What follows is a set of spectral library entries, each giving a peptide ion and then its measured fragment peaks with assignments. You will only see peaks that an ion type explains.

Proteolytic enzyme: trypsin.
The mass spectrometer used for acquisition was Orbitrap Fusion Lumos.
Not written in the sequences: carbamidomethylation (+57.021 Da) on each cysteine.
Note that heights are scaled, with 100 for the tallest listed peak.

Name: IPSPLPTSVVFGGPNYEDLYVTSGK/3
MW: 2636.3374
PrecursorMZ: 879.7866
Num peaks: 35
181.0967 10 internal-PT-H2O
183.1490 15 a2
199.1081 10 internal-PT
201.1228 14 internal-VT
204.1341 24 y2
205.0966 10 internal-FG
211.1437 15 b2
212.1025 48 internal-PN
229.1186 13 internal-DL
262.1182 31 internal-FGG
269.1236 12 internal-GPN
282.1446 11 internal-PSP
291.1659 48 y3
298.1754 13 b3
375.1628 11 internal-PNY
385.2069 16 internal-PTSV
392.2126 100 y4
395.2280 35 b4
491.2805 52 y5
508.3118 30 b5
654.3450 56 y6
750.3617 32 y14(2+)
767.4241 23 y7
775.4288 33 b8-H2O
793.4359 28 b8
874.4920 22 b9-H2O
882.4462 57 y8
892.5087 54 b9
991.5826 51 b10
1011.4952 68 y9
1157.5326 10 y10-NH3
1252.6796 29 b13
1288.6106 26 y11
1385.6486 40 y12
1499.6975 17 y14
Reliability: 0.99

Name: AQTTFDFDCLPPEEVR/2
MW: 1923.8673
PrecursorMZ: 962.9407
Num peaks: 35
175.1189 11 y1
183.0760 6 b2-NH3
185.0919 6 internal-TT-H2O
199.1078 2 internal-PE-CO
200.1027 13 b2
203.1026 2 internal-TT
221.1279 2 internal-TF-CO
227.1022 3 internal-PE
249.1233 2 internal-TF
263.1032 3 internal-FD
274.1873 12 y2
283.1406 3 b3-H2O
301.1519 4 b3
324.1542 3 internal-PPE
356.1440 2 internal-PEE
364.1522 2 internal-TFD
378.1309 2 internal-DFD
384.1882 4 b4-H2O
403.2299 6 y3
453.1991 5 internal-PPEE
465.2001 4 internal-TTFD
525.1984 3 internal-FDFD
552.2646 6 internal-PPEEV
629.3262 12 y5
709.3484 19 y6-NH3
726.3787 100 y6
839.4592 11 y7
982.4631 2 y8-NH3
999.4940 38 y8
1097.4956 2 y9-NH3
1114.5194 21 y9
1261.5896 30 y10
1376.6130 15 y11
1523.6912 17 y12
1725.7904 11 y14
Reliability: 0.99